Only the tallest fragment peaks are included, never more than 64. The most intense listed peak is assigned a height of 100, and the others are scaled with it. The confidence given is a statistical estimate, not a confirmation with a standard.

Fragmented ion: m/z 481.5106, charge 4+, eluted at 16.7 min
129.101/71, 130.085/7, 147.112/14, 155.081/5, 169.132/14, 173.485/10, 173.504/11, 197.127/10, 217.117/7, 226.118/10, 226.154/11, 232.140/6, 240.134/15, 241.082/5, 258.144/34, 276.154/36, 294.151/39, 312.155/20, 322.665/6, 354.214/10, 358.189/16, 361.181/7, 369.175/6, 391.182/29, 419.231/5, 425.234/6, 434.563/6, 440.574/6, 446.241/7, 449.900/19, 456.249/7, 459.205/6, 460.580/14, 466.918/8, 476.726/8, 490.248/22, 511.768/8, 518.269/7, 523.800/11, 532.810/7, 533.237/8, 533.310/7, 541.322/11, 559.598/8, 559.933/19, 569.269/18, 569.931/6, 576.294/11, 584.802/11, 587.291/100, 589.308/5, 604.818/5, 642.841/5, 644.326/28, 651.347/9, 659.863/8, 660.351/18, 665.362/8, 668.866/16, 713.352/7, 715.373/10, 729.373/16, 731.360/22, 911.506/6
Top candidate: KPQKPVKEEQSGPVDEK
Confidence: 99%
Could also be: none
Molecular formula: C83H139N23O29; Backbone bonds with an ion: 10 of 16; Measured neutral mass: 1922.013 Da
Fragment annotation:
m/z 129.101: y1-18
m/z 294.151: y5^2
m/z 276.154: y2
m/z 258.144: y2-18
m/z 391.182: y3
m/z 644.326: y6
m/z 490.248: y4
m/z 731.360: y7
m/z 312.155: internal PVD
m/z 660.351: b12-17^2
m/z 668.866: b12^2
m/z 147.112: y1
m/z 226.154: b2
m/z 523.800: b9-18^2
m/z 354.214: b3
m/z 659.863: b12-18^2
m/z 446.241: b12^3
m/z 130.085: y1-17
m/z 533.310: b9^2 iso1
m/z 713.352: y7-18
m/z 532.810: b9^2
m/z 369.175: internal GPVD
m/z 322.665: y6^2

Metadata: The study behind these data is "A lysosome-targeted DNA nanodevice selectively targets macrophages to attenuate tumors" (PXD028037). Source species: Mus musculus. Digestion: trypsin. Note that the data were acquired on Orbitrap Fusion Lumos with HCD fragmentation.